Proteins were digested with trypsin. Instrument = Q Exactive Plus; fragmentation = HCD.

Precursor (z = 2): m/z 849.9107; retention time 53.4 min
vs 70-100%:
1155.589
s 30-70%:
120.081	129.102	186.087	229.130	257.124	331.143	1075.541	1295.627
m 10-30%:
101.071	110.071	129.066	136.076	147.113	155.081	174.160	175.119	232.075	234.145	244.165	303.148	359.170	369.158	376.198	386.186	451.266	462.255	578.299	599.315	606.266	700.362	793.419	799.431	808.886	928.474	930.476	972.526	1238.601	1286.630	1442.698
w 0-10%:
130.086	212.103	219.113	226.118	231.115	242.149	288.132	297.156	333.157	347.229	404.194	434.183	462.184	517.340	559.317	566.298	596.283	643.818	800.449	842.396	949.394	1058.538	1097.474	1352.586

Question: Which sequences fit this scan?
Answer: GAGAFGYFEVTHDISK 99%

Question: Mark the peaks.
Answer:
a2	101.071
H immonium	110.071
F immonium	120.081
b2	129.066
y1-18	129.102
y1-17	130.086
Y immonium	136.076
y1	147.113
b3	186.087
internal AF	219.113
a4	229.130
y2	234.145
b4	257.124
internal GAFG	333.157
y3	347.229
a5	376.198
b5-18	386.186
b5	404.194
y4	462.255
y5	599.315
b7-18	606.266
y6	700.362
y7	799.431
y8	928.474
y9	1075.541
y10	1238.601
y11	1295.627
b13	1352.586
y12	1442.698

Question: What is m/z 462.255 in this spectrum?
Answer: m/z 462.255 corresponds to y4, i.e. the last 4 residues (DISK), charge 1+.

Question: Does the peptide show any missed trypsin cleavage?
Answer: No, none.

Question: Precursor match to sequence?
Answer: The m/z calculates to 849.9097, so the error is +1.1 ppm.

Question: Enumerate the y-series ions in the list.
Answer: y1, y2, y3, y4, y5, y6, y7, y8, y9, y10, y11 and y12.